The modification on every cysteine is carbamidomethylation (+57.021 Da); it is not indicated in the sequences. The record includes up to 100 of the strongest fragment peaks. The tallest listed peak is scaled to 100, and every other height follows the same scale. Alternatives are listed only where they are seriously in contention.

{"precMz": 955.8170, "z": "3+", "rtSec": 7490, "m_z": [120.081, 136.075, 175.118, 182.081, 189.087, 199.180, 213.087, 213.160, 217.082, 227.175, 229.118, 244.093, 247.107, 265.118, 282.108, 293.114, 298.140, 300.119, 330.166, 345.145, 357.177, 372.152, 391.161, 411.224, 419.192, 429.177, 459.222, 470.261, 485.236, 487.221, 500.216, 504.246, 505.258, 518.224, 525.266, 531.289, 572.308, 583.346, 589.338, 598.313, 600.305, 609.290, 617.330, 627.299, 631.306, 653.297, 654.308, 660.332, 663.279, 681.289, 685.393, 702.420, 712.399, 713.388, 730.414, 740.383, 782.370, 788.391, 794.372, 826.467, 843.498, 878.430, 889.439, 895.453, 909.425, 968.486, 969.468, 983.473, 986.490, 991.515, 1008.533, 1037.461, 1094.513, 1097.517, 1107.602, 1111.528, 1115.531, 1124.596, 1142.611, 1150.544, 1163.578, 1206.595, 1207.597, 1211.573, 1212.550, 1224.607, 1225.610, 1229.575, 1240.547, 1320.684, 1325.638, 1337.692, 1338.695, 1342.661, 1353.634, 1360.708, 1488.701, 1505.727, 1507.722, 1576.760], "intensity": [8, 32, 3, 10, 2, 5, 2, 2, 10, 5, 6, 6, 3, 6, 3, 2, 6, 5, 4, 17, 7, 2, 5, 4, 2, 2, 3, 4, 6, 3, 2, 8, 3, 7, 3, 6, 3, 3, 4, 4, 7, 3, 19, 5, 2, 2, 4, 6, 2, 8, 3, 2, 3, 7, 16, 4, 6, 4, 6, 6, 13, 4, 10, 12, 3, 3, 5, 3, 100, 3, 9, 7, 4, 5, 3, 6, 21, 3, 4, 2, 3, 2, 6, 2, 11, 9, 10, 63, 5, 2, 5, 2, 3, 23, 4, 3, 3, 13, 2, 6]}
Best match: IIFNEIIPDSFAYINEPTQENLER - very high
Mods: none
Formula: C130H197N31O42
Theoretical neutral mass: 2864.4232 Da
Intensity explained: 67%
Precursor neutral mass: 2864.429 Da
Identified fragments:
  175.12 y1
  531.29 y4
  660.33 y5
  788.39 y6
  889.44 y7
  986.49 y8
  1115.53 y9
  1229.58 y10
  1342.66 y11
  1505.73 y12
  1576.76 y13
  227.18 b2
  617.33 b5
  730.41 b6
  843.50 b7
  1142.61 b10
  1360.71 b12
  968.49 y8-18
  969.47 y8-17
  485.24 y8-17^2
  1097.52 y9-18
  1211.57 y10-18
  1212.55 y10-17
  1325.64 y11-17
  1488.70 y12-17
  600.31 b5-17
  712.40 b6-18
  713.39 b6-17
  826.47 b7-17
  1124.60 b10-18
  199.18 a2
  589.34 a5
  702.42 a6
  213.09 internal PD
  244.09 internal NE
  282.11 internal PDS-18
  300.12 internal PDS
  357.18 internal NEI
  372.15 internal QEN
  391.16 internal FNE
  470.26 internal NEII
  504.25 internal IFNE
  518.22 internal PDSFA
  681.29 internal PDSFAY
  120.08 immonium F
  136.08 immonium Y

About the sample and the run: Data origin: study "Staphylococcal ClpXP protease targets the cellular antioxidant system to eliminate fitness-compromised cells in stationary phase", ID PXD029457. Organism: Staphylococcus aureus. Enzyme used for proteolysis: trypsin. Instrument for these spectra: Orbitrap Fusion Lumos.